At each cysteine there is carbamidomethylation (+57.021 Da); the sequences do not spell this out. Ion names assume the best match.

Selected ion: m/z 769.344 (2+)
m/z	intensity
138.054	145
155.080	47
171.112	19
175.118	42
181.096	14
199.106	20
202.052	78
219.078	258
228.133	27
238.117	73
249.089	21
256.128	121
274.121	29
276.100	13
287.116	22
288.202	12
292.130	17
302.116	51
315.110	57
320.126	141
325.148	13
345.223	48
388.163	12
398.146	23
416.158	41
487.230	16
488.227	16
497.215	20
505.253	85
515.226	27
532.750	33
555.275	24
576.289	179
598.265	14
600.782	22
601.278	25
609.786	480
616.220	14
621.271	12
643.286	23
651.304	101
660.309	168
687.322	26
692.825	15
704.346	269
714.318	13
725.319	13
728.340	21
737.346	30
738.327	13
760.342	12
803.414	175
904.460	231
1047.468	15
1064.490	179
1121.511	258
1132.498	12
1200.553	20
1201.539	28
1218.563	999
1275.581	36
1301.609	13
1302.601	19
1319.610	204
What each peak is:
* 155.080 = b2-64
* 171.112 = int GL
* 175.118 = y1
* 181.096 = int TP-18
* 199.106 = int TP
* 219.078 = b2
* 228.133 = int VQ
* 249.089 = int M[Oxidation]T
* 256.128 = b3-64
* 288.202 = y2
* 292.130 = a3
* 302.116 = b3-18
* 315.110 = int PGC
* 320.126 = b3
* 345.223 = y3
* 416.158 = int TPGC
* 488.227 = y4-17
* 505.253 = y4
* 515.226 = int PGCTV
* 532.750 = y9(2+)
* 576.289 = y5
* 600.782 = y11-18(2+)
* 601.278 = y11-17(2+)
* 609.786 = y11(2+)
* 616.220 = b6-18
* 643.286 = int PGCTVQ
* 651.304 = y12-18(2+)
* 660.309 = y12(2+)
* 687.322 = y6-17
* 704.346 = y6
* 725.319 = y13-17(2+)
* 737.346 = precursor-64(2+)
* 760.342 = precursor-18(2+)
* 803.414 = y7
* 904.460 = y8
* 1047.468 = y9-17
* 1064.490 = y9
* 1121.511 = y10
* 1200.553 = y11-18
* 1201.539 = y11-17
* 1218.563 = y11
* 1301.609 = y12-18
* 1302.601 = y12-18 isotope
* 1319.610 = y12
First choice: AM[Oxidation]TPGCTVQACGLR (confidence 0.99)
Matched intensity: 88% | Cleavages seen: 12 of 13 | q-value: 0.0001 | Observed mass: 1536.673 Da | Residues the ladder does not order: A1-M2

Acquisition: The digesting enzyme was trypsin. Mass spectrometer Orbitrap Fusion Lumos, fragmentation HCD.